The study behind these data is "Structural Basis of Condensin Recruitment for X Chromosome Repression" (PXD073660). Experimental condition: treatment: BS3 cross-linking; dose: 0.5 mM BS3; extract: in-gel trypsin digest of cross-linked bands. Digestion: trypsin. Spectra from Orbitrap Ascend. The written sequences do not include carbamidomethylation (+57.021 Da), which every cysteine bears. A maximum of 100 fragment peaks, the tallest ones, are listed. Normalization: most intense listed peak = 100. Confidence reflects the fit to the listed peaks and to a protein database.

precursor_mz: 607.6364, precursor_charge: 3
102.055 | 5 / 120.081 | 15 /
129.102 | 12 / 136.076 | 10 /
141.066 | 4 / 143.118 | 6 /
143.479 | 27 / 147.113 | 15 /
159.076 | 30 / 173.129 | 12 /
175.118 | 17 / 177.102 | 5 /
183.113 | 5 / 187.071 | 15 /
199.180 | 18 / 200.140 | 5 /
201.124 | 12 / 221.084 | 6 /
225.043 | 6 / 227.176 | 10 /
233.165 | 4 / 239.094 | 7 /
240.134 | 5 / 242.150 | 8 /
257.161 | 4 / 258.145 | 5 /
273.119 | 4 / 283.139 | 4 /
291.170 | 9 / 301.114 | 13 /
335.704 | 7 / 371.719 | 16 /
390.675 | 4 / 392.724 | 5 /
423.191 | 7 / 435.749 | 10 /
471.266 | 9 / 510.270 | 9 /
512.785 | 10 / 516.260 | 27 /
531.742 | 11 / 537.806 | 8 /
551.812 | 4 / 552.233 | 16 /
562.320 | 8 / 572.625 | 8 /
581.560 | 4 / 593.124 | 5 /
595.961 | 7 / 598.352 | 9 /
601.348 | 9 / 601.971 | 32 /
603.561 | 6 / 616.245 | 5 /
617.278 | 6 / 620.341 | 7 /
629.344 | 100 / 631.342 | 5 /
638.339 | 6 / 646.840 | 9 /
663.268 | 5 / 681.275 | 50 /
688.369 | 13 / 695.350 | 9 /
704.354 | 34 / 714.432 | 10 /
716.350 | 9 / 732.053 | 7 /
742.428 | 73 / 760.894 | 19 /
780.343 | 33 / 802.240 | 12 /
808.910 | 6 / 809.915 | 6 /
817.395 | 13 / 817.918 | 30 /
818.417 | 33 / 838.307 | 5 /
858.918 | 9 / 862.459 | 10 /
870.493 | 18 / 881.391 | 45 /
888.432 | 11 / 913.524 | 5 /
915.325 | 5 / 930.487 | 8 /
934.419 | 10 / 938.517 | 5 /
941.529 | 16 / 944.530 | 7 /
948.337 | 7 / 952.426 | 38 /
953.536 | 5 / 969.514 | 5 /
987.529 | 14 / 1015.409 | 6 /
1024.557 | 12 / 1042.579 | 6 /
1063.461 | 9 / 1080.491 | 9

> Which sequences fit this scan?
{"DANIDW[Dioxidation]LRANPTFQK": "90%"}

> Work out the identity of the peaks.
120.081 F immonium
129.102 y1-H2O
147.113 y1
159.076 a2
187.071 b2
257.161 y2-H2O
258.145 y2-NH3
273.119 a3
283.139 int. ANP
301.114 b3
537.806 y9²⁺
620.341 y5
646.840 y10²⁺
695.350 y11-H2O²⁺
704.354 y11²⁺
760.894 y12²⁺
808.910 y13-H2O²⁺
817.918 y13²⁺
818.417 y13²⁺+i

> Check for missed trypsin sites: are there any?
1, namely after R8.

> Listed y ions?
y1, y5, y9, y10, y11, y12 and y13.

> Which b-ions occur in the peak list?
b2 and b3.